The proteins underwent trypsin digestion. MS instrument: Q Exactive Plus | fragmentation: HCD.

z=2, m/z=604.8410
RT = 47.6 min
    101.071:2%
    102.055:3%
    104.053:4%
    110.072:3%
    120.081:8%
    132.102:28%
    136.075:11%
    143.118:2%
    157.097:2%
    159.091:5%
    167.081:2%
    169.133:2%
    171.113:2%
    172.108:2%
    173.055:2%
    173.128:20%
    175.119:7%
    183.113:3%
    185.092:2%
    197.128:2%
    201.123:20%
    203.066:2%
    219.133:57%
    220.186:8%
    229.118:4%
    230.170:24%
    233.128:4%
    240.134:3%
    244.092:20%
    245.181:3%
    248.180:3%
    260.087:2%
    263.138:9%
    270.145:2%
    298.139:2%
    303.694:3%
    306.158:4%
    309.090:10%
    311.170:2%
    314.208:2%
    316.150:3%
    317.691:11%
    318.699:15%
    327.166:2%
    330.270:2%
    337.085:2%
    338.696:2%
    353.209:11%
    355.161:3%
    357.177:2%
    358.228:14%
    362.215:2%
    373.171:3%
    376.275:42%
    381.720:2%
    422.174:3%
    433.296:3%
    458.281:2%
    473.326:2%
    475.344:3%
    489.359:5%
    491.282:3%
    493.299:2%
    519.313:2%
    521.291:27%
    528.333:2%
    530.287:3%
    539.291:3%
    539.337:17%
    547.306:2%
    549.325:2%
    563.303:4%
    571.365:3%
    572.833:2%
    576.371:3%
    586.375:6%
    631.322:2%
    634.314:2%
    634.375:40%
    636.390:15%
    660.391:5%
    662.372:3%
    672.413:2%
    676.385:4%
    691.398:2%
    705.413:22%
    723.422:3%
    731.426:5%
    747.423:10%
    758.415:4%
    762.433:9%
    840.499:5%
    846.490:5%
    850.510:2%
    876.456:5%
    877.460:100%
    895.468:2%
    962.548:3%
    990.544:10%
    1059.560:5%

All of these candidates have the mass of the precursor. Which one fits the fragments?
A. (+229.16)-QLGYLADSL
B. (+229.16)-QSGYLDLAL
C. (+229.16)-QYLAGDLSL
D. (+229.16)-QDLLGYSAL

Candidate C. The counts of b and y ions that match are 6 for A, 2 for B, 9 for C and 2 for D.

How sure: 99%
Peak identities:
mz,ion
101.071,imm. Q
132.102,y1
136.075,imm. Y
173.055,GD internal
201.123,y2-H2O
219.133,y2
229.118,DL internal
230.170,tag ion
244.092,AGD internal
298.139,DLS-H2O internal
314.208,y3-H2O
316.150,DLS internal
357.177,LAGD internal
358.228,b1
373.171,GDLS internal
493.299,a2
521.291,b2
634.375,b3
705.413,b4
762.433,b5
877.460,b6
962.548,a7
990.544,b7
1059.560,b8-H2O